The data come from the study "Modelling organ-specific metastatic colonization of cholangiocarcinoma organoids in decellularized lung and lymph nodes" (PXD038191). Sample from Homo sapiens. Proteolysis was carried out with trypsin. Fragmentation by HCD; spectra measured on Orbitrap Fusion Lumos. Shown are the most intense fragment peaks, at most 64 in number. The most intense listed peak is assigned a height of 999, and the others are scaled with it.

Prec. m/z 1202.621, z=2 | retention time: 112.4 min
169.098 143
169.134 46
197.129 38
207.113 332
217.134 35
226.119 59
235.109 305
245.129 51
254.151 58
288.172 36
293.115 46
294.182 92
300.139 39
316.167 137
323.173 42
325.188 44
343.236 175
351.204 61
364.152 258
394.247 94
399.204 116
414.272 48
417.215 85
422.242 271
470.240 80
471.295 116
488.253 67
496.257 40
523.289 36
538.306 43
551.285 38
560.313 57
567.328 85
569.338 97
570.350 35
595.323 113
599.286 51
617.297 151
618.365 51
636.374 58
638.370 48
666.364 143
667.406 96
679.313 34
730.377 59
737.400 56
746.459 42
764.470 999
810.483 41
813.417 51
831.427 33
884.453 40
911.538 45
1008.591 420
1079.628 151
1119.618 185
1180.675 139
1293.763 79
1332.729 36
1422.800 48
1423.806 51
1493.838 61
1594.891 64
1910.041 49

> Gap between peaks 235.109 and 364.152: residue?
Taking the difference yields 129.043, in agreement with glutamate (E), residue mass 129.043.

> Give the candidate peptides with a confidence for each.
AYEMPAFTAELTAPFPPVGAPVK [99%]

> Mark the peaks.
{"PA internal": 169.10, "PV-CO internal": 169.13, "PV internal": 197.13, "a2": 207.11, "PF-CO internal": 217.13, "GAP internal": 226.12, "b2": 235.11, "PF internal": 245.13, "PVG internal": 254.15, "YE internal": 293.12, "PPV internal": 294.18, "MPA internal": 300.14, "PAF internal": 316.17, "PVGA internal": 325.19, "y3": 343.24, "PPVG internal": 351.20, "b3": 364.15, "y4": 414.27, "PAFT internal": 417.22, "PPVGA internal": 422.24, "y5": 471.30, "PAFTA internal": 488.25, "PFPPV internal": 538.31, "PFPPVG internal": 595.32, "PAFTAE internal": 617.30, "y8": 764.47, "y9": 911.54, "y10": 1008.59, "y11": 1079.63, "y12": 1180.68, "y13": 1293.76, "y14": 1422.80, "y14 iso1": 1423.81, "y15": 1493.84, "y16": 1594.89, "y19": 1910.04}

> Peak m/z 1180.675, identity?
What appears at m/z 1180.675 is y12, namely the last 12 residues (TAPFPPVGAPVK), charge 1+.

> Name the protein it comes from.
Collagen alpha-1(VIII) chain (COL8A1, P27658), residues 612 to 634.

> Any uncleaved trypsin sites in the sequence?
None present.